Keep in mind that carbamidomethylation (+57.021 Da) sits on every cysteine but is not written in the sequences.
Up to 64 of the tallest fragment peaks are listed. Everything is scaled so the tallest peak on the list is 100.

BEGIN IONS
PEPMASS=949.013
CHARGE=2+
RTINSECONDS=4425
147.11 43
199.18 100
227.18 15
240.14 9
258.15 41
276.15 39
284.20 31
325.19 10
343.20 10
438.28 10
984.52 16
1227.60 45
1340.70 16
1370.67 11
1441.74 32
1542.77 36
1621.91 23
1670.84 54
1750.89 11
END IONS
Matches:
1. LIGATTLNEYREFIEK (prob. 90%)
Modified residues: none | Chemical formula: C86H137N21O27 | Cleavages seen: 9 of 15 | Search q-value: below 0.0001 | Measured neutral mass: 1896.011 Da | Order not fixed by the main ion series: N8-E9, Y10-I14
Annotated peaks: {"y1": 147.11, "a2": 199.18, "b2": 227.18, "y2-H2O": 258.15, "y2": 276.15, "b3": 284.20, "int. IGAT": 343.20, "b5-H2O": 438.28, "y7": 984.52, "y9": 1227.60, "y10": 1340.70, "y11": 1441.74, "y12": 1542.77, "y14": 1670.84, "b15": 1750.89}

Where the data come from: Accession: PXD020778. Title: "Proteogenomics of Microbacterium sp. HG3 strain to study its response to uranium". The sample under study is from Microbacterium sp. Sample details: strain: HG3. Proteolysis: trypsin. The mass spectrometer used for acquisition was Q Exactive HF.